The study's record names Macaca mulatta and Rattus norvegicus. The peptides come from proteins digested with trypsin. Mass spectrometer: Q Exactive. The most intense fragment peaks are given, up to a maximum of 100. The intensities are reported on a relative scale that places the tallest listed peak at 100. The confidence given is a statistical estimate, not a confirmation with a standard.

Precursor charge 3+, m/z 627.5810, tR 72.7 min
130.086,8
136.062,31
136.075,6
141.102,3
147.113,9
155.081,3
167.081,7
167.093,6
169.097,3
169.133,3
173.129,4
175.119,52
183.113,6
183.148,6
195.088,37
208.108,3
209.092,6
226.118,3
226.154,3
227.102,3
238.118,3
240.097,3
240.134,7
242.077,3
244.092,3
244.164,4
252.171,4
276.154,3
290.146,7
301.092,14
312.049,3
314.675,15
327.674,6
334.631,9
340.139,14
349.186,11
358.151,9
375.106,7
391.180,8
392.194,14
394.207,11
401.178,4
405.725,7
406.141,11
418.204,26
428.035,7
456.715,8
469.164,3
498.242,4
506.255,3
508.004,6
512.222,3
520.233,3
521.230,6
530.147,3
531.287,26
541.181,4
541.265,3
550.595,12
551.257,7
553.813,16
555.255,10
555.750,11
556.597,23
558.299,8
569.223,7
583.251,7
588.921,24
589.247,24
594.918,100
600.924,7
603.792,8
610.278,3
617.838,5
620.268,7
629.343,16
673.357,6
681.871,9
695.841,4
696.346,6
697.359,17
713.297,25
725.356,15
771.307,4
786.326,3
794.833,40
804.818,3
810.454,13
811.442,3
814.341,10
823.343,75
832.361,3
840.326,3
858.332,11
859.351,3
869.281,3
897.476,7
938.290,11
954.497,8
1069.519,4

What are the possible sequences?
HGYGEES(+79.97)EEERGHER (firm)

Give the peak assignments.
| m/z | ion |
|---|---|
| 175.119 | y1 |
| 498.242 | y4 |
| 327.674 | y5++ |
| 392.194 | y6++ |
| 456.715 | y7++ |
| 521.230 | y8++ |
| 195.088 | b2 |
| 358.151 | b3 |
| 555.750 | y9-H3PO4++ |
| 620.268 | y10-H3PO4++ |
| 713.297 | y12-H3PO4++ |
| 794.833 | y13-H3PO4++ |
| 823.343 | y14-H3PO4++ |
| 340.139 | b3-H2O |
| 804.818 | b14-H3PO4++ |
| 167.093 | a2 |
| 594.918 | precursor-H3PO4+++ |
| 136.075 | Y immonium |

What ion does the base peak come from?
m/z 594.918 represents precursor-H3PO4+++, namely the whole peptide after loss of phosphoric acid.

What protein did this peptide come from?
Secretogranin-1 (CHGB, A0A5F8A667, Macaca mulatta), residues 452 to 466; it is shared, with other genes numbering 1.

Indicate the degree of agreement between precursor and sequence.
From the calculated m/z, 627.5780, an error of +4.7 ppm follows.

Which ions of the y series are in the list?
y1, y4, y5, y6, y7 and y8.